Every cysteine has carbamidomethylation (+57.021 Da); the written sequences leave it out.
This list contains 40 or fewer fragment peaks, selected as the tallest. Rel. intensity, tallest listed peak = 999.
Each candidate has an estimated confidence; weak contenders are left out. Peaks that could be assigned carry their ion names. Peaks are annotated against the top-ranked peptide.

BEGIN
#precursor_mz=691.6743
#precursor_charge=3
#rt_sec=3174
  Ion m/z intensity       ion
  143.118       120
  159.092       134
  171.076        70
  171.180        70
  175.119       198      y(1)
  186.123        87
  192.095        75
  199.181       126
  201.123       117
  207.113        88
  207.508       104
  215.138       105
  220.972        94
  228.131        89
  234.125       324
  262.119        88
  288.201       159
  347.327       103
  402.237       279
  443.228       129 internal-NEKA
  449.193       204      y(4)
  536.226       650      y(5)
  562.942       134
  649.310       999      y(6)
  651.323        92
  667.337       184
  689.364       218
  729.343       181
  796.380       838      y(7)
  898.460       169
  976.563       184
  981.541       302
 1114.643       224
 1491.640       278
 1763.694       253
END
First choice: TNEKAVFTGDTLFISGCGR
Certainty: 0.90
Modifications: only the fixed ones
Formula: C89H141N25O30S
Bonds covered: 5 of 18
Source protein: hydroxyacylglutathione hydrolase (GLO2, A0A1D8PID4)
Organism: Candida albicans
Precursor neutral mass: 2072.001 Da

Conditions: The sample was sourced from Candida albicans. The study develops mass spectrometry and bioinformatics pipelines to detect low-level amino acid misincorporation across the Candida albicans proteome. It compares a wild-type strain with an engineered strain that misincorporates leucine at high levels at CUG codons. Each lysate was split into 8 gel fractions, and the fractions were reinjected using exclusion lists. The proteins were cleaved with trypsin. Tandem mass spectra were obtained on Q Exactive.